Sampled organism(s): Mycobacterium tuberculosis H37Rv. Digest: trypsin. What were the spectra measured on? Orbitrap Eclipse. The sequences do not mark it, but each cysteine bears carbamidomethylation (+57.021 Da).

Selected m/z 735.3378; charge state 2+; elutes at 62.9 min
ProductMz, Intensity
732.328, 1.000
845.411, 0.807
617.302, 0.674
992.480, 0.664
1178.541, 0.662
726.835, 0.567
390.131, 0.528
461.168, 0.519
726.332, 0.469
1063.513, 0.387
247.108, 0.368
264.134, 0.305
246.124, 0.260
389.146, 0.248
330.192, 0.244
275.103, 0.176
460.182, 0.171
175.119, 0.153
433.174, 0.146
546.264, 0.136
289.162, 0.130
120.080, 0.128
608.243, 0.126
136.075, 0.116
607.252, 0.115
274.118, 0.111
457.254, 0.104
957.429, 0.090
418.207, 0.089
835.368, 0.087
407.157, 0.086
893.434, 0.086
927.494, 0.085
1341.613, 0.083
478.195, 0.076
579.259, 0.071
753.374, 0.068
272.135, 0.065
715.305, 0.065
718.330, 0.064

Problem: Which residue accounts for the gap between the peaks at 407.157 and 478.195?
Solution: Delta = 71.038; match: alanine (A) (residue mass 71.037).

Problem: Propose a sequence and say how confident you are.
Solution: QYDAFIDAQENR [almost certain, 99%]

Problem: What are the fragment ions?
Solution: y1 at 175.119, y2 at 289.162, y3 at 418.207, y4 at 546.264, y5 at 617.302, y6 at 732.328, y7 at 845.411, y8 at 992.480, y9 at 1063.513, y10 at 1178.541, y11 at 1341.613, b3 at 407.157, b4 at 478.195, y2-NH3 at 272.135, y6-NH3 at 715.305, b2-H2O at 274.118, b2-NH3 at 275.103, b3-H2O at 389.146, b3-NH3 at 390.131, b4-H2O at 460.182, b4-NH3 at 461.168, b5-H2O at 607.252, b7-H2O at 835.368, a2 at 264.134, p-H2O^2 at 726.332, F immonium at 120.080, Y immonium at 136.075, p-H2O^2 13C at 726.835

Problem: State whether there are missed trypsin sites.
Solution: The peptide contains none.

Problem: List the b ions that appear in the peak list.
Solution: b3 and b4.